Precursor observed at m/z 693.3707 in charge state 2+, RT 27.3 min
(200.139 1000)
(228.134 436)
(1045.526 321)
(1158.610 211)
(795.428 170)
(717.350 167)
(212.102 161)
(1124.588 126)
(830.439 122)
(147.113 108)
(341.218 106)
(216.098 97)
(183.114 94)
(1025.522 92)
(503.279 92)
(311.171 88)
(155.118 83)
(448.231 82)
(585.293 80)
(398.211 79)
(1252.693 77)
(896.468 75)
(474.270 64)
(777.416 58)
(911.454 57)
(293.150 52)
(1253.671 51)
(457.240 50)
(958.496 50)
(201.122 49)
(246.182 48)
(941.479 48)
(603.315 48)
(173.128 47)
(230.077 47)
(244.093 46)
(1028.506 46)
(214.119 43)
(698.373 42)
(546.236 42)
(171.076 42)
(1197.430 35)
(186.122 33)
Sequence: NIISQINENNVK (very high)
Mods: none | Chemical formula: C58H100N18O21 | Theoretical neutral mass: 1384.7310 Da | Mass error: -3.0 ppm | Bond coverage: 9 of 11 | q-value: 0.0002 | Precursor neutral mass: 1384.727 Da
Marked peaks: 200.139 -> a2, 228.134 -> b2, 1045.526 -> y9, 1158.610 -> y10, 717.350 -> y6, 830.439 -> y7, 147.113 -> y1, 341.218 -> b3, 183.114 -> internal-IS-H2O, 585.293 -> y5-H2O, 474.270 -> y4, 1253.671 -> y11-H2O, 457.240 -> y4-NH3, 958.496 -> y8, 201.122 -> internal-IS, 246.182 -> y2, 941.479 -> y8-NH3, 603.315 -> y5, 173.128 -> internal-IS-CO, 244.093 -> internal-NE, 1028.506 -> y9-NH3, 214.119 -> internal-NV, 186.122 -> internal-NV-CO
Likely also present: GASPNVSNVKVETPLHMAAR (3+, m/z 693.37): 216.098 -> b3, 448.231 -> y4, 698.373 -> y6, 795.428 -> y7, 1025.522 -> y9, 1124.588 -> y10

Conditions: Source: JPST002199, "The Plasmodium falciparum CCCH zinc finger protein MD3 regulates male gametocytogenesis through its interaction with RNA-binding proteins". Conditions of this sample: organism: Plasmodium falciparum. For digestion, trypsin was used. Tandem mass spectra were obtained by HCD.